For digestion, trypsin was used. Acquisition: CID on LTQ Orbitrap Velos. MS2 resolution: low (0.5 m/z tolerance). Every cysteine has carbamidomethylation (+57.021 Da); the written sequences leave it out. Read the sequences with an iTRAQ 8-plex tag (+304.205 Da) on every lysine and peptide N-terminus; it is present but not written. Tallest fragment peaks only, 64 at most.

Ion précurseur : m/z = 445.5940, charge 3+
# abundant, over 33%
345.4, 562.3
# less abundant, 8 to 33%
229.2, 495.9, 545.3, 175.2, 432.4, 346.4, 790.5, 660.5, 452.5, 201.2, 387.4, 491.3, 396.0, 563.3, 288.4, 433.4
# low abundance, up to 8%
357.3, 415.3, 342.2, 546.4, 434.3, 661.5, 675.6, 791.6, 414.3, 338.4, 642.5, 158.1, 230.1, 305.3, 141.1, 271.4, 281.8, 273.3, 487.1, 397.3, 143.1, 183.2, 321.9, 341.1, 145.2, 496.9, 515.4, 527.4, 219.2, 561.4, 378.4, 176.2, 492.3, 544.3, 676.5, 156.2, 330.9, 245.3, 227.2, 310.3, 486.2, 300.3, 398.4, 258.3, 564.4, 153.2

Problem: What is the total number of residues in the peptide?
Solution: A total of 10 residues.

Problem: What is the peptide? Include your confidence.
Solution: EGALDLSGLR - 90%

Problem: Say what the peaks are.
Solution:
- 175.2: y(1)
- 288.4: y(2)
- 345.4: y(3)
- 432.4: y(4)
- 545.3: y(5)
- 273.3: y(5)++
- 660.5: y(6)
- 330.9: y(6)++
- 387.4: y(7)++
- 491.3: b(2)
- 562.3: b(3)
- 675.6: b(4)
- 790.5: b(5)
- 396.0: b(5)++
- 452.5: b(6)++
- 495.9: b(7)++
- 415.3: y(4)-NH3
- 544.3: b(3)-H2O
- 492.3: b(2) 13C
- 546.4: y(5) 13C
- 563.3: b(3) 13C
- 661.5: y(6) 13C
- 676.5: b(4) 13C
- 791.6: b(5) 13C